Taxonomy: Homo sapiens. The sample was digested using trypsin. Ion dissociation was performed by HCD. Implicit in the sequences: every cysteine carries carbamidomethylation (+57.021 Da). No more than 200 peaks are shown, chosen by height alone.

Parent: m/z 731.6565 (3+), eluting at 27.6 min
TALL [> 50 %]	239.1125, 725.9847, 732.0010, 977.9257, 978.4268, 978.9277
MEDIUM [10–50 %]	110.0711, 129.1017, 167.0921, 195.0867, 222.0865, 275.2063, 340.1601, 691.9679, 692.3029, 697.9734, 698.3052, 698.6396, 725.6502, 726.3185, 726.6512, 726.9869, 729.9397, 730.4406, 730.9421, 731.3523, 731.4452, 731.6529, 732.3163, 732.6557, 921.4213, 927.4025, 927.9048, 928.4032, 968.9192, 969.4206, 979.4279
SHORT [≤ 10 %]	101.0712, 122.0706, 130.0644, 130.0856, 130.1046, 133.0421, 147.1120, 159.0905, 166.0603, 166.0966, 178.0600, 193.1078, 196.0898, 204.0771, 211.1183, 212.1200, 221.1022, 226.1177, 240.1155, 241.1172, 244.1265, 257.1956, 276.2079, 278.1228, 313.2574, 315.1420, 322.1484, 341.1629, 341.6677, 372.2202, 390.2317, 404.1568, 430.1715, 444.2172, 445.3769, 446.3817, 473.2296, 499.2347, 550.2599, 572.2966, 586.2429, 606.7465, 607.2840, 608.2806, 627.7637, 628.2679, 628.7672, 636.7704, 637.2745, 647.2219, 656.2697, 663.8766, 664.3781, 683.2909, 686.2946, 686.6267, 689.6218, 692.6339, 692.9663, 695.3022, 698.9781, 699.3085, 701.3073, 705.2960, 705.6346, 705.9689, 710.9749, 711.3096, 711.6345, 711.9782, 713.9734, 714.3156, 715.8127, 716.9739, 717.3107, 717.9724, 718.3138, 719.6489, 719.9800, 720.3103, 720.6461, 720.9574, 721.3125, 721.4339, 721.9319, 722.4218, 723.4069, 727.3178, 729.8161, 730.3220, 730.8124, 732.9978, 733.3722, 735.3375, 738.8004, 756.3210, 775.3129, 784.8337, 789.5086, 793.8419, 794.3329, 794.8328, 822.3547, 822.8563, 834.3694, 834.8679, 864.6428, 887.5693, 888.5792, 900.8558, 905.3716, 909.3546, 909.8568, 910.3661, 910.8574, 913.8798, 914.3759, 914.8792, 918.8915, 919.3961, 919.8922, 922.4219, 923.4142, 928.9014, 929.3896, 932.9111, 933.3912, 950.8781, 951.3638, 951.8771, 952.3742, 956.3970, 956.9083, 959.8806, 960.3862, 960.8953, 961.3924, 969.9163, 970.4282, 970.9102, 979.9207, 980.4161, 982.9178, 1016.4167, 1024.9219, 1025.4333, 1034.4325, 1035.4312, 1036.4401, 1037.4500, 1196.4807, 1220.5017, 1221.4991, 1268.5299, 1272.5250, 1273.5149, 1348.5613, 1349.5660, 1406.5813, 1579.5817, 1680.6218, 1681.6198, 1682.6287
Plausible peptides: {"THTGERPFACDWQGCDKK": 0.99}
Mods: only the fixed ones
Monoisotopic mass: 2191.9528 Da
Matched intensity: 63%
Backbone bonds with an ion: 13 of 17
Species: Homo sapiens
Order not shown by the fragments: G4-E5, P7-A9, C10-D11
What each peak is:
m/z 147.1120: y1
m/z 275.2063: y2
m/z 390.2317: y3
m/z 550.2599: y4
m/z 607.2840: y5
m/z 735.3375: y6
m/z 921.4213: y7
m/z 1196.4807: y9
m/z 756.3210: y12^2
m/z 834.3694: y13^2
m/z 927.4025: y15^2
m/z 977.9257: y16^2
m/z 697.9734: y17^3
m/z 239.1125: b2
m/z 340.1601: b3
m/z 1272.5250: b11
m/z 636.7704: b11^2
m/z 729.8161: b12^2
m/z 793.8419: b13^2
m/z 822.3547: b14^2
m/z 959.8806: b16^2
m/z 129.1017: y1-18
m/z 130.0856: y1-17
m/z 257.1956: y2-18
m/z 372.2202: y3-18
m/z 918.8915: y15-17^2
m/z 968.9192: y16-18^2
m/z 969.4206: y16-17^2
m/z 221.1022: b2-18
m/z 322.1484: b3-18
m/z 627.7637: b11-18^2
m/z 784.8337: b13-18^2
m/z 950.8781: b16-18^2
m/z 951.3638: b16-17^2
m/z 211.1183: a2
m/z 725.6502: precursor-18^3
m/z 725.9847: precursor-17^3
m/z 731.6529: precursor^3
m/z 244.1265: int(DK)
m/z 315.1420: int(WQ)
m/z 404.1568: int(CDK)
m/z 430.1715: int(DWQ)
m/z 444.2172: int(TGER)
m/z 101.0712: Q immonium
m/z 110.0711: H immonium
m/z 133.0421: C(cam) immonium
m/z 159.0905: W immonium
m/z 130.1046: y1-18 isotope
m/z 212.1200: a2 isotope
m/z 240.1155: b2 isotope
m/z 241.1172: b2 2nd isotope
m/z 276.2079: y2 isotope
m/z 341.1629: b3 isotope
m/z 628.2679: b11-18^2 isotope
m/z 628.7672: b11-18^2 2nd isotope
m/z 637.2745: b11^2 isotope
m/z 698.3052: y17^3 isotope
m/z 698.6396: y17^3 2nd isotope
m/z 698.9781: y17^3 3rd isotope
m/z 726.3185: precursor-17^3 isotope
m/z 726.6512: precursor-17^3 2nd isotope
m/z 726.9869: precursor-17^3 3rd isotope
m/z 730.3220: b12^2 isotope
m/z 822.8563: b14^2 isotope
m/z 834.8679: y13^2 isotope
m/z 919.3961: y15-17^2 isotope
m/z 919.8922: y15-17^2 2nd isotope
m/z 922.4219: y7 isotope
m/z 927.9048: y15^2 isotope
m/z 928.4032: y15^2 2nd isotope
m/z 928.9014: y15^2 3rd isotope
m/z 960.3862: b16^2 isotope
m/z 960.8953: b16^2 2nd isotope
m/z 961.3924: b16^2 3rd isotope
m/z 969.9163: y16-17^2 isotope
m/z 978.4268: y16^2 isotope
m/z 978.9277: y16^2 2nd isotope
m/z 979.4279: y16^2 3rd isotope